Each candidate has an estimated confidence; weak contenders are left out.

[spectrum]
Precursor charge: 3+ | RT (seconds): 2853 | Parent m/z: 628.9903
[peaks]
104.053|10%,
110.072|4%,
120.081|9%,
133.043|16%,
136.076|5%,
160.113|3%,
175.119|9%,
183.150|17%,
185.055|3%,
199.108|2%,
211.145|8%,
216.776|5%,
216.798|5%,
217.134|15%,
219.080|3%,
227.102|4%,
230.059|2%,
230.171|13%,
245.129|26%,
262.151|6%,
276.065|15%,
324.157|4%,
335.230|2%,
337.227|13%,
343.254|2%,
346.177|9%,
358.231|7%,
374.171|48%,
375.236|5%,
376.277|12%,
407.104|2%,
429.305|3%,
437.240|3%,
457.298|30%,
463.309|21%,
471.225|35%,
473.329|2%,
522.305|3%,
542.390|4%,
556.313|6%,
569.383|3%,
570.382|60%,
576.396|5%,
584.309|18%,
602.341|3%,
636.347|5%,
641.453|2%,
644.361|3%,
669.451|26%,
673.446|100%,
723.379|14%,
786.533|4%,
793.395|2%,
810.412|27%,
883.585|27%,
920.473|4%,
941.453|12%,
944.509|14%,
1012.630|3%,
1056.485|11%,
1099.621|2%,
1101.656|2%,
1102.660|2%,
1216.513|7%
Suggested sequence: (+229.16)-GAVLVC(+57.02)DMSSNFLSR (prob. 99%)
Precursor mass error: +2.9 ppm | Share of listed intensity explained: 42% | Bonds covered: 13 of 14 | Taxon: Rattus norvegicus | Neutral mass: 1883.949 Da | Residues the ladder does not order: G1-A2
Fragment annotation:
M immonium	104.053
F immonium	120.081
C(cam) immonium	133.043
y1	175.119
int(MS)	219.080
intact tag	230.171
y2	262.151
int(C(+57.02)D)	276.065
b2	358.231
y3	375.236
int(C(+57.02)DM)	407.104
a3	429.305
b3	457.298
y4	522.305
a4	542.390
b4	570.382
y5	636.347
a5	641.453
b5	669.451
y6	723.379
y7	810.412
y8	941.453
b7	944.509
y9	1056.485
y10	1216.513

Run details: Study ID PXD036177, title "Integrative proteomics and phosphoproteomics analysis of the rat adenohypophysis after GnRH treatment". Species sampled: Rattus norvegicus. The digesting enzyme was trypsin. Instrument: Q Exactive HF; fragmentation: HCD.